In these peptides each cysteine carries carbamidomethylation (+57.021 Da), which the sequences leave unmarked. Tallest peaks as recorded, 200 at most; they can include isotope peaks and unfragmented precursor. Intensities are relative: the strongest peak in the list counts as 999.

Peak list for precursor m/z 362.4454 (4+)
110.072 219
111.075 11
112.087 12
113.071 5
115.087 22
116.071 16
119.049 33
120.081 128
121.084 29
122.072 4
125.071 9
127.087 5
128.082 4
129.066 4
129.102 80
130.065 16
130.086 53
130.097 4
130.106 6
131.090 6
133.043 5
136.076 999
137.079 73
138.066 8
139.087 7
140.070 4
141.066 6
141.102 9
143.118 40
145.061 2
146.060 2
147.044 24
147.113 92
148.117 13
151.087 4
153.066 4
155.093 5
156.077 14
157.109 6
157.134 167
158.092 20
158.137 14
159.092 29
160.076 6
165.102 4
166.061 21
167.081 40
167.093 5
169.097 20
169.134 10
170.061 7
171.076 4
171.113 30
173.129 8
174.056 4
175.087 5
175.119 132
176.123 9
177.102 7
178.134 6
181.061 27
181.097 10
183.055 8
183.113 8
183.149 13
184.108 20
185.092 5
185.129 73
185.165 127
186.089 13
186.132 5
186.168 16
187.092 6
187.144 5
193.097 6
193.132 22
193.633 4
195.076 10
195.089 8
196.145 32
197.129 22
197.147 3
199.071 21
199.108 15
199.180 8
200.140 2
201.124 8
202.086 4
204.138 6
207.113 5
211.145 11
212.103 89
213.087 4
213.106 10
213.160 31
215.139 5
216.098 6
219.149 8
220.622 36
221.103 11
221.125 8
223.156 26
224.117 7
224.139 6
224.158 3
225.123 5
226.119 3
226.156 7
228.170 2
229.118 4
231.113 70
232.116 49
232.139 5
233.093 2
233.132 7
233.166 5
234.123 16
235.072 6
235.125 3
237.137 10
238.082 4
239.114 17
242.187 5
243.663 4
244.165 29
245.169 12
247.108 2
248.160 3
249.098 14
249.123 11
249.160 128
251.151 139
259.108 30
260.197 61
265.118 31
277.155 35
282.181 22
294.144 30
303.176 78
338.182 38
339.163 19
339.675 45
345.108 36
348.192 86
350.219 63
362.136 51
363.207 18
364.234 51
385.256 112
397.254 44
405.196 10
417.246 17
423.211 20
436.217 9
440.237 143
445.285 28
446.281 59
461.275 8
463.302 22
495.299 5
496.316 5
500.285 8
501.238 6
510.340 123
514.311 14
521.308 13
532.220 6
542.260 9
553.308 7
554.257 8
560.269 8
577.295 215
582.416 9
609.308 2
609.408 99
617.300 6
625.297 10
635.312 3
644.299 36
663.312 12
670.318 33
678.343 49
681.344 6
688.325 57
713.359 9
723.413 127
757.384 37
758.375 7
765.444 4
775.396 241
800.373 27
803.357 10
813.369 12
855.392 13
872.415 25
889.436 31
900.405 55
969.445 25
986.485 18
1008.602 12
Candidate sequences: {"ALYLPNPTHHQR": "99%"}
Modifications: none
Chemical formula: C65H99N21O17
Error: -0.2 ppm
Explained intensity: 50%
Bond coverage: 10 of 11
Measured neutral mass: 1445.752 Da
Peak assignments: 175.119 (y1); 303.176 (y2); 440.237 (y3); 220.622 (y3^2); 577.295 (y4); 678.343 (y5); 339.675 (y5^2); 775.396 (y6); 889.436 (y7); 986.485 (y8); 185.129 (b2); 348.192 (b3); 461.275 (b4); 157.109 (y1-H2O); 158.092 (y1-NH3); 423.211 (y3-NH3); 560.269 (y4-NH3); 757.384 (y6-H2O); 758.375 (y6-NH3); 872.415 (y7-NH3); 436.217 (y7-H2O^2); 157.134 (a2); 171.113 (int PT-CO); 181.097 (int PT-H2O); 183.149 (int LP-CO); 184.108 (int PN-CO); 199.108 (int PT); 211.145 (int LP); 212.103 (int PN); 221.103 (int TH-H2O); 239.114 (int TH); 249.160 (int LY-CO); 277.155 (int LY); 110.072 (immonium H); 112.087 (immonium R-NH3); 136.076 (immonium Y); 111.075 (immonium H 13C); 137.079 (immonium Y 13C); 158.137 (a2 13C); 176.123 (y1 13C); 186.132 (b2 13C); 213.106 (int PN 13C); 221.125 (y3^2 13C)

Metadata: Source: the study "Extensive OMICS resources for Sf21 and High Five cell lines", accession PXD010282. Species listed for the study: Spodoptera frugiperda and Trichoplusia ni. Conditions of this sample: strain: Sf21; material: cells; extract: tryptic peptides, high pH reversed-phase prefractionated; method: MaxQuant Andromeda peak list, HCD FTMS. The protease used was trypsin. Where isotope peaks gave a fragment's charge, it was converted to its singly charged m/z.